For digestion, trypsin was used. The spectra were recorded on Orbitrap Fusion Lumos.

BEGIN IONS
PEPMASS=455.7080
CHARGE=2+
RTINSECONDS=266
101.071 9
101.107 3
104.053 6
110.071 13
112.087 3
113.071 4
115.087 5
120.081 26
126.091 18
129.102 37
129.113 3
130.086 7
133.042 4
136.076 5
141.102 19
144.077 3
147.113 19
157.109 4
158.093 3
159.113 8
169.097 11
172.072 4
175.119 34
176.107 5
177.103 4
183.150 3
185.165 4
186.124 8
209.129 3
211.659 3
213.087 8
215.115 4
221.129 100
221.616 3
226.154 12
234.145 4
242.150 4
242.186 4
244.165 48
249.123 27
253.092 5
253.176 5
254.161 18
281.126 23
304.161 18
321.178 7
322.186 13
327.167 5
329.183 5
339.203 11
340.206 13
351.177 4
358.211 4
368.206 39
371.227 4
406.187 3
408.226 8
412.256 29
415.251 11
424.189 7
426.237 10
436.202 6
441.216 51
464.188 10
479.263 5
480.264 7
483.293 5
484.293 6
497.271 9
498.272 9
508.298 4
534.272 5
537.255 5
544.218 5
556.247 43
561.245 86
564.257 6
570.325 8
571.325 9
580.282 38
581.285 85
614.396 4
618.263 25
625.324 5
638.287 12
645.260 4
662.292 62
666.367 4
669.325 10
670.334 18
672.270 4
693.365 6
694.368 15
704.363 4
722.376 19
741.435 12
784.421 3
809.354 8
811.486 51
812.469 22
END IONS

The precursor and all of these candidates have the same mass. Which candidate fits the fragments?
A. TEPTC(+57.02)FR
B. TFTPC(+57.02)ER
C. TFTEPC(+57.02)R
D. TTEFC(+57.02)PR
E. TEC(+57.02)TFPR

B, i.e. TFTPC(+57.02)ER. Series b and y, matched ions: 3 for A, 8 for B, 6 for C, 2 for D and 2 for E.

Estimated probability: 0.99
Ions assigned: 112.09 R-17 immonium; 120.08 F immonium; 129.11 R immonium; 133.04 C(cam) immonium; 157.11 y(1)-18; 158.09 y(1)-17; 175.12 y(1); 221.13 a(2); 249.12 b(2); 281.13 y(4)^2; 304.16 y(2); 464.19 y(3); 544.22 y(4)-17; 561.25 y(4); 645.26 y(5)-17; 662.29 y(5); 809.35 y(6)